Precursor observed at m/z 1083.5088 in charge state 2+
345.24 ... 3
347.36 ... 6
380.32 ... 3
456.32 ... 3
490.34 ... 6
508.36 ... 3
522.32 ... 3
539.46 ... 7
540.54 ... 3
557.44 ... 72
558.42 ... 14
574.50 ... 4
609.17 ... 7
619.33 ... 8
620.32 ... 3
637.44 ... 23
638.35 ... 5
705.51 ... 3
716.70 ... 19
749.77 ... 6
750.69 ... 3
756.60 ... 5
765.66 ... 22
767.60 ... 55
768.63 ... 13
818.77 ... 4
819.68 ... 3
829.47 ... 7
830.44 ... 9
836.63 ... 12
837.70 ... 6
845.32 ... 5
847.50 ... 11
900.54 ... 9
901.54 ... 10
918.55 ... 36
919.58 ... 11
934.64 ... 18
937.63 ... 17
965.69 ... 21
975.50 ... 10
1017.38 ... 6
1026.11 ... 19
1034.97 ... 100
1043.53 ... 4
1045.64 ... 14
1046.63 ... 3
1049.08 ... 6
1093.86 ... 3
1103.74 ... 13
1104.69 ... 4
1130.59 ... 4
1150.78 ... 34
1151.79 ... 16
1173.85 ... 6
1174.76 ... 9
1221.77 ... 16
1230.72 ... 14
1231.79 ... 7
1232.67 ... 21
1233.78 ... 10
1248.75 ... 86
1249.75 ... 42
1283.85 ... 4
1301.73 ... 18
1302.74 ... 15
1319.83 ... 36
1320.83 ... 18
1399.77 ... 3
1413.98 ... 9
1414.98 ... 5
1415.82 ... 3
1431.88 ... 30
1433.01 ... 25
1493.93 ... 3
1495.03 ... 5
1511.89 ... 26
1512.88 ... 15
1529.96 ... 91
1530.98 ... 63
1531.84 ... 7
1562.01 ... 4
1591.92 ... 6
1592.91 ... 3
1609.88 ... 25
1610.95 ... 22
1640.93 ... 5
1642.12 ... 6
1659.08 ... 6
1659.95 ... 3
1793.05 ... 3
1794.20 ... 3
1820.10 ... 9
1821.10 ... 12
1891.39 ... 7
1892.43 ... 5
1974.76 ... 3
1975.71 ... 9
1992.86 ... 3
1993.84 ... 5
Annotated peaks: no assignments
Possible identities: unknown
Neutral mass: 2165.003 Da

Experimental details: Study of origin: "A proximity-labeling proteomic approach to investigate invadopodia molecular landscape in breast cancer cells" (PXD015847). Sample organism: Homo sapiens. The sample: strain: MDA-MB-231; material: cells; extract: avidin pulldown of biotinylated proteins. Protein cleavage by trypsin. The instrument was LTQ Orbitrap Velos. Low-resolution MS/MS; allow 0.5 m/z on fragment masses.